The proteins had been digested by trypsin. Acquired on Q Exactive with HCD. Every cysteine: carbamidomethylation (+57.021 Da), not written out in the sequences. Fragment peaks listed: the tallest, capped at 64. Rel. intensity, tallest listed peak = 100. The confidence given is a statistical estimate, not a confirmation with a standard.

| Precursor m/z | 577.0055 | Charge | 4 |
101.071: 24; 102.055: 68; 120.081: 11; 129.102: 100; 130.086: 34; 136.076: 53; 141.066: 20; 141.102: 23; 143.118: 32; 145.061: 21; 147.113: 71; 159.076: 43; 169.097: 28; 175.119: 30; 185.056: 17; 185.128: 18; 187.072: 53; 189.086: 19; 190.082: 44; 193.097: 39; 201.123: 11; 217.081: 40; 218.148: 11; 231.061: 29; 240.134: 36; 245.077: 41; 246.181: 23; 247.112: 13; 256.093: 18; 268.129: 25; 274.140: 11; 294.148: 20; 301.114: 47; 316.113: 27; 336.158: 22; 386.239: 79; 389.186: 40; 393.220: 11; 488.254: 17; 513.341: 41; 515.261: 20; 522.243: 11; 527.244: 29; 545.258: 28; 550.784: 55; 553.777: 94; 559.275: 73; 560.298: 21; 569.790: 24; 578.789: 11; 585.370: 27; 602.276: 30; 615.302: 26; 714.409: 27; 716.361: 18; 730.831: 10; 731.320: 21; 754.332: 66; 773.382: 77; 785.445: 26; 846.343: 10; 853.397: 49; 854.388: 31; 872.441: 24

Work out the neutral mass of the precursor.
2303.993 Da [(m/z − 1.00728) × 4].

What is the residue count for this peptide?
22 residues long.

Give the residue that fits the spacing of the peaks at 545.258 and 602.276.
Here the gap is 57.018, a match for glycine (G) with its residue mass of 57.021.

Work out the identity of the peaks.
y1 +K 147.113
y2 +A 218.148
y4 +PA 386.239
y6 +AK 585.370
y7 +E 714.409
y8 +A 785.445
y10^2 +DE 515.261
y11^2 +A 550.784
y12^2 +E 615.302
b5 545.258
b6 +G 602.276
b7 +E 731.320
b8 +D 846.343
y1-H2O 129.102
y1-NH3 130.086
y2-NH3 201.123
b2-H2O 240.134
b5-H2O 527.244
int(EDA) 316.113
E immonium 102.055

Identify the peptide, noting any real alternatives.
KEDATGEDDDEADEAEAKPAAK
Confidence: 99%
Other candidates: nothing close

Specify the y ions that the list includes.
y1, y2, y4, y6, y7, y8, y10, y11 and y12.

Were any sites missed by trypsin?
1 found, after K1.